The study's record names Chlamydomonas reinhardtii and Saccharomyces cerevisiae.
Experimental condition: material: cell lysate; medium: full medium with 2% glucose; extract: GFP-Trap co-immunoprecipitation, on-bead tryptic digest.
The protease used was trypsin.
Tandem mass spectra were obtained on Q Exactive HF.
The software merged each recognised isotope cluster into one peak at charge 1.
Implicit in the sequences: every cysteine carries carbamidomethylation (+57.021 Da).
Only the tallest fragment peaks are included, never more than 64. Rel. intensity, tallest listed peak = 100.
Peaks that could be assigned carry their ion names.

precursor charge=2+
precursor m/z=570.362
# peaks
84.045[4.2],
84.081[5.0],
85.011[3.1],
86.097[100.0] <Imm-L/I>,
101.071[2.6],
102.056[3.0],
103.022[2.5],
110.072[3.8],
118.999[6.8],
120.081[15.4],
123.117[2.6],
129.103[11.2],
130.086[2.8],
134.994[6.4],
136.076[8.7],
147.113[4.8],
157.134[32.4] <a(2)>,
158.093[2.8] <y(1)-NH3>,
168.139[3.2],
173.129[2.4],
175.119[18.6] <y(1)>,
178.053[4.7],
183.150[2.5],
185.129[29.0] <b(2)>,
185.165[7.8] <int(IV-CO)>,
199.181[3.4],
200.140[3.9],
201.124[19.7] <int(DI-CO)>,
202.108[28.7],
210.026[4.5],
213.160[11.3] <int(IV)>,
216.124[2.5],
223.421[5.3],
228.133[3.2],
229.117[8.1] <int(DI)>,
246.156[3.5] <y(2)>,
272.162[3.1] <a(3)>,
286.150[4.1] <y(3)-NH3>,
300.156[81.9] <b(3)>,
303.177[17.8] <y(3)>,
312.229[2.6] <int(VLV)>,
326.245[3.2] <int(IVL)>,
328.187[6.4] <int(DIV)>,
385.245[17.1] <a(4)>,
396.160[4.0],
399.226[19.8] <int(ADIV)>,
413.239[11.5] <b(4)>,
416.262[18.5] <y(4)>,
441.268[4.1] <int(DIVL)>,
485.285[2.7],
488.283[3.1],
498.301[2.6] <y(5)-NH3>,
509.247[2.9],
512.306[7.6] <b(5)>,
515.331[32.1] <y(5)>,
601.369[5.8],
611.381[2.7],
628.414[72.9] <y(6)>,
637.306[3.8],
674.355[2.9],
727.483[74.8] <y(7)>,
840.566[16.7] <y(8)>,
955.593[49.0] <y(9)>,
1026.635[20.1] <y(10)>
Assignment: IADIVLVLGAR (99%)
Mods: none
Elemental formula: C52H94N14O14
Theoretical neutral mass: 1138.7074 Da
Bonds covered: 10 of 10